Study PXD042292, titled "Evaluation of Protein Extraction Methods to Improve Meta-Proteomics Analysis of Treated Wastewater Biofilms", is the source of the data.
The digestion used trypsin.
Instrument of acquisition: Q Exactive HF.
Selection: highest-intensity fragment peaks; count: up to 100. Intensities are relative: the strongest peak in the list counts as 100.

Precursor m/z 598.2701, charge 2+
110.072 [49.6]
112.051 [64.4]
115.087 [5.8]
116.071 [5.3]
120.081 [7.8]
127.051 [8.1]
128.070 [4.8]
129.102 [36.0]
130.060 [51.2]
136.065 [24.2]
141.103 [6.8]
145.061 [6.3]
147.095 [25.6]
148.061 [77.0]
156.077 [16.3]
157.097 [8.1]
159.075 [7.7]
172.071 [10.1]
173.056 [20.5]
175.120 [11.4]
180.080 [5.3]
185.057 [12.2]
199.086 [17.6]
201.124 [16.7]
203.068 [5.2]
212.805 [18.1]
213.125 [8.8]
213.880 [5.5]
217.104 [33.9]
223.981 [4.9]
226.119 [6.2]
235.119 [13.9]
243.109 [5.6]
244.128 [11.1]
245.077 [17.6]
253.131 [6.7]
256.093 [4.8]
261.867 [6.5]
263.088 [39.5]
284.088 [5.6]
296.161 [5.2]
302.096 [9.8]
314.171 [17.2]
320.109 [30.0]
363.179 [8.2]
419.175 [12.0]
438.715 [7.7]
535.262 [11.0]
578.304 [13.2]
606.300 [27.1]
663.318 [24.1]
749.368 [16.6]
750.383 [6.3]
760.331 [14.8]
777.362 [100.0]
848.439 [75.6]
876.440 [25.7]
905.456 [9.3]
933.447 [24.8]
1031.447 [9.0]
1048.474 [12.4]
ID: RYGASAGNVGDE 99%
PTMs: none
Calculated monoisotopic mass: 1194.5265 Da
Precursor error: -0.7 ppm
Matched intensity: 49%
Bond coverage: 7 of 11
Source protein: Enolase 1 (ENO1, P00924)
Location: 201-212
Neutral mass: 1194.526 Da
Specificity: one end was not made by the enzyme
Order not fixed by the main ion series: R1-S5
Fragment matches: 148.06 is y1, 243.11 is int AGN, 245.08 is y2-H2O, 263.09 is y2, 302.10 is y3-H2O, 320.11 is y3, 419.18 is y4, 438.72 is b9++, 535.26 is b5, 578.30 is a6, 606.30 is b6, 663.32 is b7, 749.37 is a8, 760.33 is b8-NH3, 777.36 is b8, 848.44 is a9, 876.44 is b9, 905.46 is a10, 933.45 is b10, 1031.45 is b11-NH3, 1048.47 is b11